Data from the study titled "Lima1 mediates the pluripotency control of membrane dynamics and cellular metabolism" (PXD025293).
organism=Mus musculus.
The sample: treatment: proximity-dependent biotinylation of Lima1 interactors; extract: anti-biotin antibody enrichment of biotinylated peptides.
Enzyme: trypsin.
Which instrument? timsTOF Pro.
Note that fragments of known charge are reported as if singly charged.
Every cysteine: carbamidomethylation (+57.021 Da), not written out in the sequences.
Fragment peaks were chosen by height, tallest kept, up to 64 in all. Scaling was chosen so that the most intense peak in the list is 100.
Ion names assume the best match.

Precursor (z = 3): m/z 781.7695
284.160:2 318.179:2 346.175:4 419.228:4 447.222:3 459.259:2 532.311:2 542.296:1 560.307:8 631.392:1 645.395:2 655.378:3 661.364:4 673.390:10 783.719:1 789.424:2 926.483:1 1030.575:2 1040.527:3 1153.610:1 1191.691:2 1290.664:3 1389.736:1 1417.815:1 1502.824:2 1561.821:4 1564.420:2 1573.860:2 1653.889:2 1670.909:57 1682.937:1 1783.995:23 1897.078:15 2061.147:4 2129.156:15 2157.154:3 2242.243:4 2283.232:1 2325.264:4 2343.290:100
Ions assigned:
y5: 661.364
y6 +Q: 789.424
y7 +H: 926.483
y8 +N: 1040.527
y9 +I: 1153.610
y10 +H: 1290.664
y11 +V: 1389.736
y12 +I: 1502.824
y13 +A: 1573.860
y14 +P: 1670.909
y15 +L: 1783.995
y16 +L: 1897.078
y17 2+ +Y: 1030.575
y18 +S(-18.01): 2129.156
y19 +L: 2242.243
b3 +TLS(-18.01): 284.160
b4 +Y: 447.222
b5 +L: 560.307
b6 +L: 673.390
b13: 1417.815
b15 +HQ: 1682.937
y14-NH3: 1653.889
b5-H2O: 542.296
b6-H2O: 655.378
a4: 419.228
a5: 532.311
a6: 645.395
precursor: 2343.290
LS(-18.01)Y internal: 346.175
LS(-18.01)YL internal: 459.259
PAIVHI internal: 631.392
Candidate: TLS(-18.01)YLLPAIVHINHQPFLER 65% or T(-18.01)LSYLLPAIVHINHQPFLER 25%
The peaks do not settle the modification site.
Observed mass: 2342.287 Da